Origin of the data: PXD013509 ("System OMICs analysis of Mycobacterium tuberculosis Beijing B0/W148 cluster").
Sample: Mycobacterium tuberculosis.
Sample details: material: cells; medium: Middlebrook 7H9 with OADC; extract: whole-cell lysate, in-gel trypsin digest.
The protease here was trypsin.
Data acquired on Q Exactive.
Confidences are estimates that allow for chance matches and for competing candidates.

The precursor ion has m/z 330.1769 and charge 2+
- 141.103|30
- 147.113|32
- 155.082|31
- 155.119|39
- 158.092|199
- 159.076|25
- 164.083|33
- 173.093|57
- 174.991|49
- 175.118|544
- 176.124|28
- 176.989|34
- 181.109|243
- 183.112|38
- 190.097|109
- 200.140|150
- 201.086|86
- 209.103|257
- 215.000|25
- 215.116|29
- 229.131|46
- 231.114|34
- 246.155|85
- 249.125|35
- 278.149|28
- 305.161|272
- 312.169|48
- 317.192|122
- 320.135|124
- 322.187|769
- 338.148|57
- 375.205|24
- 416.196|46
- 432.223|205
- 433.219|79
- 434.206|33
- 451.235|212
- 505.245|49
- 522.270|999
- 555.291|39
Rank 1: GGLDAAR
Confidence: 90%
Not ruled out: GVDAAAR (prob. 10%)
The evidence is split between these peptides.
Monoisotopic mass: 658.3398 Da
Intensity explained: 26%
Protein's organism: Mycobacterium tuberculosis
Identified fragments (best match):
y1: 175.12
y4: 432.22
y1-NH3: 158.09
a3: 200.14
y3: 317.19
y2: 246.16
y2-NH3: 229.13
y1 13C: 176.12